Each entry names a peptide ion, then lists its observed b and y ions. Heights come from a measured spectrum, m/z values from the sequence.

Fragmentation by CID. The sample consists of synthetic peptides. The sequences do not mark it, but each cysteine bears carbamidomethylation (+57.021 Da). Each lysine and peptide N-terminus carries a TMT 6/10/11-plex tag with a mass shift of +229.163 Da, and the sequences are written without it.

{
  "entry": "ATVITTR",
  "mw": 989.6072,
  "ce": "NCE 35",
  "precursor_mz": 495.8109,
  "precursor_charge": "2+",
  "mz_values": [614.407,715.455,690.414,501.323,175.119,816.503,301.207,402.255,589.367,490.298,377.214,276.167],
  "intensity_values": [100,56,44,43,39,26,24,24,15,13,9,6],
  "assignment": ["b4","b5","y6","b3","y1","b6","b1","b2","y5","y4","y3","y2"]
}

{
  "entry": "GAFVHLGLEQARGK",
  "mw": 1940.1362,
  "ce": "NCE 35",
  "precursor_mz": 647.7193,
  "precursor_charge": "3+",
  "mz_values": [604.366,792.465,669.396,456.269,394.751,433.297,371.216,718.930,505.297,600.867,577.332,741.424,1087.642,544.325,754.930,641.361,358.229,376.276,854.509,427.758,676.880,827.983,330.721,788.494,1153.657,512.811,1200.726,660.435,287.192,783.441,917.537,911.530,1337.785,589.398,1024.614,1030.621,459.272,295.203,515.814,1281.715],
  "intensity_values": [100,68,61,50,40,40,39,39,34,33,32,32,27,20,19,18,17,16,15,14,13,13,12,11,11,10,10,9,8,8,8,6,6,5,5,5,4,2,2,1],
  "assignment": ["b4","y12 2+","y10 2+","b7 2+","y5 2+","y2","b5 2+","y11 2+","b3","y9 2+","b9 2+","b5","y8","y8 2+","b12 2+","b10 2+","b2","y1","b6","b6 2+","b11 2+","y13 2+","y4 2+","y5","b9","b8 2+","y9","y4","b1","b13 2+","y6","b7","y10","y3","b8","y7","y6 2+","y3 2+","y7 2+","b10"]
}

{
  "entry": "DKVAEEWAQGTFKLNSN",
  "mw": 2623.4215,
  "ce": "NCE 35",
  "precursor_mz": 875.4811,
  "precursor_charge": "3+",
  "mz_values": [694.385,658.866,565.827,758.414,1109.615,837.449,1089.612,786.925,804.478,951.546,1146.154,1237.674,1130.646,501.305,702.455,1052.594,1387.762,1308.711,345.197,1001.603,436.784,1203.175,910.983,1140.623,1316.725,801.523,401.265,1515.821,619.341,747.899,1494.790,351.731,812.420,1572.842,1623.833,447.220,654.859],
  "intensity_values": [100,67,66,64,41,30,27,25,19,18,17,17,16,15,14,13,12,11,10,9,8,8,7,7,7,6,4,4,3,3,3,2,2,2,2,1,1],
  "assignment": ["b8 2+","b7 2+","b6 2+","b9 2+","y8","b11 2+","b13 2+","b10 2+","y5","y6","b14 2+","y9","b6","b5 2+","b2","y7","b8","y10","b1","b5","b4 2+","b15 2+","b12 2+","y16 2+","b7","b3","b3 2+","b9","y9 2+","y11 2+","y11","b2 2+","y12 2+","b10","y12","y4","y10 2+"]
}